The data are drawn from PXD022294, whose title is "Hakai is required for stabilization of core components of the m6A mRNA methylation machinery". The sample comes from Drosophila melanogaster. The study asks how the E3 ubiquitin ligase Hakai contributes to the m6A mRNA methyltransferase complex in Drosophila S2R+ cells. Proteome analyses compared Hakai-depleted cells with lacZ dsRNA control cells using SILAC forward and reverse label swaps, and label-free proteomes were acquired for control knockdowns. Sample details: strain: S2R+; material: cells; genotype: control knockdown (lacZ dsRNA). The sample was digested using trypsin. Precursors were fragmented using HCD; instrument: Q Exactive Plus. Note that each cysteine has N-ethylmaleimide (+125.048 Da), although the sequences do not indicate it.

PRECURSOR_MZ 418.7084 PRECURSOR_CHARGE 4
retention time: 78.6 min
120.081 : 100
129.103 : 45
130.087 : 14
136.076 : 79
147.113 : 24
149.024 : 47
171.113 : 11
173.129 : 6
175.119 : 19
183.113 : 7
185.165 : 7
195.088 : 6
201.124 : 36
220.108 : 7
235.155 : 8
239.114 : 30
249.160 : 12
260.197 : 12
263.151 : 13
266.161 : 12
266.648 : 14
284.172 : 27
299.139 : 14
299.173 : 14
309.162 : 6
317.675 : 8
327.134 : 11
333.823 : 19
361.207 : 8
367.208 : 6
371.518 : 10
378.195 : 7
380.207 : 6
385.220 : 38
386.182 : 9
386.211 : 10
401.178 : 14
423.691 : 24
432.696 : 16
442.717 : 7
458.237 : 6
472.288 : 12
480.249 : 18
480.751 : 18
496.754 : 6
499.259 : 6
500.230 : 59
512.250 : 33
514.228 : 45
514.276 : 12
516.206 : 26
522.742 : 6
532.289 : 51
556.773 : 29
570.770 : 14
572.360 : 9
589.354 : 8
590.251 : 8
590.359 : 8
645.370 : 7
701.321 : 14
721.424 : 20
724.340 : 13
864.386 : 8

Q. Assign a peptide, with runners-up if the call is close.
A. DERDGKYYIFTHK
Conf.: 99%

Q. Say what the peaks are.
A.
y1 147.113
y2 284.172
y3 385.220
y4 532.289
y4++ 266.648
y5 645.370
y9+++ 386.211
b3 401.178
b4 516.206
b6 701.321
b7 864.386
b7++ 432.696
b8++ 514.228
b9++ 570.770
y1-H2O 129.103
y1-NH3 130.087
y2-H2O 266.161
y3-H2O 367.208
y4-H2O 514.276
b7-H2O++ 423.691
int. TH 239.114
int. YY-CO 299.139
int. YY 327.134
int. FTH 386.182
int. GKYY 512.250
F immonium 120.081
Y immonium 136.076

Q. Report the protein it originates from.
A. Transmembrane 9 superfamily member (TM9SF3, Q9VRN1), residues 150 to 162.

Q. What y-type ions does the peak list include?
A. y1, y2, y3, y4, y5 and y9.

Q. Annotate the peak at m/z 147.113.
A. Peak at m/z 147.113, assigned y1: the last residue (K), charge 1+.

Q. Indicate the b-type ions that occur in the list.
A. b3, b4, b6, b7, b8 and b9.